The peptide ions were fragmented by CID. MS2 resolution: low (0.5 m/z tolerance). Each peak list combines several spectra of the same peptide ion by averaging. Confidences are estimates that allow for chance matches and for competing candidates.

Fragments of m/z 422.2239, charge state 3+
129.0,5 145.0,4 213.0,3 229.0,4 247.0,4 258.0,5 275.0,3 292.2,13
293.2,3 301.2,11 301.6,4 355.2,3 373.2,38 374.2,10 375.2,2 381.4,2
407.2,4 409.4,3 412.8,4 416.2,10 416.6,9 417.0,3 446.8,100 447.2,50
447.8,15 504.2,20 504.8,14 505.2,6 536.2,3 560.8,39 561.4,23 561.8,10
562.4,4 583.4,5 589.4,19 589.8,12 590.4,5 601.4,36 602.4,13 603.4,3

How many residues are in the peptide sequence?
The peptide has 11 residues.

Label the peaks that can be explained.
* 145.0 = b2
* 258.0 = b3
* 292.2 = y2-H2O or y5-H2O^2
* 301.2 = y5^2
* 355.2 = b4-H2O
* 373.2 = b4
* 374.2 = b4 iso1
* 381.4 = b7^2
* 407.2 = y3
* 416.2 = precursor-H2O^3
* 446.8 = y7^2
* 504.2 = y4 or y8^2
* 536.2 = b5
* 560.8 = y9^2
* 589.4 = y10^2
* 601.4 = y5
* 602.4 = y5 iso1

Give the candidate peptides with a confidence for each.
SGLDYKPPPYK
How sure: 99%
Also possible: -

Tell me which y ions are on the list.
y3, y5, y7, y9 and y10.

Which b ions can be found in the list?
b2, b3, b4, b5 and b7.